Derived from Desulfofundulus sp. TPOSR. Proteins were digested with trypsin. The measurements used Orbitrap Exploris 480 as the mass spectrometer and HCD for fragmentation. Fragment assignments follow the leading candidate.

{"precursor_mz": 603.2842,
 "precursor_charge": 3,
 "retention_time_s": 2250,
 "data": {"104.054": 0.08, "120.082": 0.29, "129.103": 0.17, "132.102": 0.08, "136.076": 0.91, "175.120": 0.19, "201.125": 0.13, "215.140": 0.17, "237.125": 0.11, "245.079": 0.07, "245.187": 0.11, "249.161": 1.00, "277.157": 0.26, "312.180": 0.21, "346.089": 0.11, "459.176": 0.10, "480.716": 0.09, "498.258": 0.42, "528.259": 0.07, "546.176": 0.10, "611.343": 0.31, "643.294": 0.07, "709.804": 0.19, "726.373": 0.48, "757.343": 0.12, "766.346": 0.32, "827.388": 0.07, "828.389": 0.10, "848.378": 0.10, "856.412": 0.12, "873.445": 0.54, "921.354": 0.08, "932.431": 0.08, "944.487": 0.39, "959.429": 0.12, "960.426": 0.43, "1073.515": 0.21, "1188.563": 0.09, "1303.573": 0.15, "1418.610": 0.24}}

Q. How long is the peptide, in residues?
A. It contains 14 residues.

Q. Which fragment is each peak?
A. 175.120 (y1 +R) | 312.180 (y2 +H) | 498.258 (y3 +W) | 611.343 (y4 +I) | 726.373 (y5 +D) | 873.445 (y6 +F) | 944.487 (y7 +A) | 1073.515 (y8 +E) | 1188.563 (y9 +D) | 1303.573 (y10 +D) | 1418.610 (y11 +D) | 709.804 (y11^2+) | 766.346 (y12^2+ +L) | 277.157 (b2 +IY) | 856.412 (y6-NH3) | 528.259 (y8-H2O^2+) | 643.294 (y10-H2O^2+) | 757.343 (y12-H2O^2+) | 249.161 (a2) | 245.079 (int DE) | 346.089 (int DDD) | 459.176 (int LDDD) | 120.082 (immonium F) | 136.076 (immonium Y)

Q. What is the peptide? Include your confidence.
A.
1. IYLDDDEAFDIWHR: firm

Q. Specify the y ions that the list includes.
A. y1, y2, y3, y4, y5, y6, y7, y8, y9, y10, y11 and y12.

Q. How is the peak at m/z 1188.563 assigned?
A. Assignment for m/z 1188.563: y9, i.e. the last 9 residues (DEAFDIWHR), charge 1+.